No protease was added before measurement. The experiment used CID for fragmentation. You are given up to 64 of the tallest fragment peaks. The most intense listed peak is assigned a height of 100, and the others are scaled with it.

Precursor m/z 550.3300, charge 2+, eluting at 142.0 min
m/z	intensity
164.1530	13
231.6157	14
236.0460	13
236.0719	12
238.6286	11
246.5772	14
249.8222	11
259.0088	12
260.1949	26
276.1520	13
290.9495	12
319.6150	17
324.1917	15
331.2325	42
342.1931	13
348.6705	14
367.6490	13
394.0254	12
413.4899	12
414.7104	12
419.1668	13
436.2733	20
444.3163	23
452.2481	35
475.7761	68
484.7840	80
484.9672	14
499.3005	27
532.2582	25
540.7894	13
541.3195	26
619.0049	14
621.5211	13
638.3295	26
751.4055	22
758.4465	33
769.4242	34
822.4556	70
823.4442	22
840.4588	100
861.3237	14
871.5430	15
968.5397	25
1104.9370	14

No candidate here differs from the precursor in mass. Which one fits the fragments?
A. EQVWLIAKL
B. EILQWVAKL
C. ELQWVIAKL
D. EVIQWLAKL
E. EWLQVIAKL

Option D: EVIQWLAKL.

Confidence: very high, 98%
Assignments: y2 (260.1949); b3-H2O (324.1917); y3 (331.2325); y7++ (436.2733); y4 (444.3163); b4-H2O (452.2481); b8-H2O++ (475.7761); b8++ (484.7840); int WLAK (499.3005); parent-H2O++ (541.3195); b5-H2O (638.3295); b6-H2O (751.4055); y6 (758.4465); b6 (769.4242); b7-H2O (822.4556); b7-NH3 (823.4442); b7 (840.4588); y7 (871.5430); b8 (968.5397)